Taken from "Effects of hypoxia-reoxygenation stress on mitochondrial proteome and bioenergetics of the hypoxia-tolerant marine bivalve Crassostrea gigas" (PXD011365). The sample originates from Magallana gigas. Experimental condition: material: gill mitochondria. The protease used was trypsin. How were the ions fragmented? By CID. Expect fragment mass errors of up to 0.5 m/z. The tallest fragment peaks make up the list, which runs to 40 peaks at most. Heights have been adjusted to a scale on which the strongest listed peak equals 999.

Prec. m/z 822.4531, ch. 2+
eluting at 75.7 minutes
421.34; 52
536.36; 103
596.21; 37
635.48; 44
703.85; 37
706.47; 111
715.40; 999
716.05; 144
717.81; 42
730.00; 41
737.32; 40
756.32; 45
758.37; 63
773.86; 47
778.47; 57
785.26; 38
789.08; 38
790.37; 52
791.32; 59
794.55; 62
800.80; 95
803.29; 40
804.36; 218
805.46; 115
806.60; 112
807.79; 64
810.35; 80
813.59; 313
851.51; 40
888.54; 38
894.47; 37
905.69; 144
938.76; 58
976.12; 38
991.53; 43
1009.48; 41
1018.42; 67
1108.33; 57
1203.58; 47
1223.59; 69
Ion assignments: 421.34 -> y3, 536.36 -> y4, 635.48 -> y5, 706.47 -> y6, 905.69 -> y8, 1203.58 -> y11, 715.40 -> y13++, 938.76 -> b9, 1009.48 -> b10, 1223.59 -> b12, 888.54 -> y8-NH3, 991.53 -> b10-H2O, 813.59 -> p-H2O++
Rank 1: LTPENAIQAAVDFVR
How sure: 90%
Modifications: none; Formula: C73H118N20O23; Calculated mass: 1642.8679 Da; Mass error: +14.5 ppm; Share of listed intensity explained: 54%; Cleavages seen: 7 of 14; Protein match: Constitutive coactivator of PPAR-gamma-like protein 1-like protein (CGI_10003331, K1PD57); Position in protein: 268-282; Taxon: Magallana gigas